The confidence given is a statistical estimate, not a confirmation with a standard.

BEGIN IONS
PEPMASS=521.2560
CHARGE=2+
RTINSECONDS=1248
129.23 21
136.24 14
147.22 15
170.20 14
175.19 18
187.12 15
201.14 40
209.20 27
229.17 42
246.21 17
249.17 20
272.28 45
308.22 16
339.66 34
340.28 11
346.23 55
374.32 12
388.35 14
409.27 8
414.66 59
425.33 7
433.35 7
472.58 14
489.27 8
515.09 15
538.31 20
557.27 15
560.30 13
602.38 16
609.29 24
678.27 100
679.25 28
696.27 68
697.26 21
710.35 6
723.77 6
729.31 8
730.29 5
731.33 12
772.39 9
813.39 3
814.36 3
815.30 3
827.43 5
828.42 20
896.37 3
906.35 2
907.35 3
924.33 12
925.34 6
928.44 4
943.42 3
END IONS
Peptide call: HAVTEASPMV
Assignment confidence: high
PTMs: none
Monoisotopic mass: 1040.4961 Da
Mass error: +1.3 ppm
Backbone bonds with an ion: 8 of 9
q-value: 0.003
Observed mass: 1040.497 Da
Specificity: one end was not made by the enzyme
Matched peaks:
b2: 209.20
y2: 249.17
b3: 308.22
y3: 346.23
b4: 409.27
y4: 433.35
b5: 538.31
b6: 609.29
b7-H2O: 678.27
b7-H2O+i: 679.25
b7: 696.27
b7+i: 697.26
y8-H2O: 815.30
b9-H2O: 906.35
b9: 924.33
b9+i: 925.34

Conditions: The proteins were cleaved with trypsin. Tandem mass spectra were obtained on Orbitrap Fusion by means of HCD fragmentation. Fragments were measured at unit resolution, so match them within 0.5 m/z.